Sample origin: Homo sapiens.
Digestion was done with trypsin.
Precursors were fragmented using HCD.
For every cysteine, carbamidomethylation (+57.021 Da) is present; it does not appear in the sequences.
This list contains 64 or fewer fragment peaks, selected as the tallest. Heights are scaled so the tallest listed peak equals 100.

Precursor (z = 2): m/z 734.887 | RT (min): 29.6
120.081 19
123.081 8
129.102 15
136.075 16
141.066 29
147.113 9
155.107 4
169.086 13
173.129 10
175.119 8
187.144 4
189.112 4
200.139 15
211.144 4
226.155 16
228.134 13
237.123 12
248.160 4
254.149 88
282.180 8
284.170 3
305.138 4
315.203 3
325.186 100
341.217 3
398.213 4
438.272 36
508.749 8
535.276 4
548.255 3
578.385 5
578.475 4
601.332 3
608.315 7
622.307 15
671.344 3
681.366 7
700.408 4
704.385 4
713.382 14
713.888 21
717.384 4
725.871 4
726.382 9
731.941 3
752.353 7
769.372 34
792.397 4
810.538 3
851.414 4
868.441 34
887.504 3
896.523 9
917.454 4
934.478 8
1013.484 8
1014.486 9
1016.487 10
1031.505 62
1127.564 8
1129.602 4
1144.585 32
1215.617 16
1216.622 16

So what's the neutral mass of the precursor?
First m/z − 1.00728, then × 2: 1467.759 Da.

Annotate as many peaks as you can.
147.113 = y1 +K, 284.170 = y2 +H, 398.213 = y3 +N, 535.276 = y4 +H, 622.307 = y5 +S, 769.372 = y6 +F, 868.441 = y7 +V, 1031.505 = y8 +Y, 1144.585 = y9 +L, 1215.617 = y10 +A, 608.315 = y10++, 141.066 = b1 +[Carbamyl]-P, 254.149 = b2 +L, 325.186 = b3 +A, 438.272 = b4 +L, 601.332 = b5 +Y, 700.408 = b6 +V, 129.102 = y1-H2O, 752.353 = y6-NH3, 851.414 = y7-NH3, 1013.484 = y8-H2O, 1014.486 = y8-NH3, 1127.564 = y9-NH3, 226.155 = a2, 120.081 = immonium F, 136.075 = immonium Y, 1216.622 = y10 isotope

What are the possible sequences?
[Carbamyl]-PLALYVFSHNHK
Estimated probability: 99%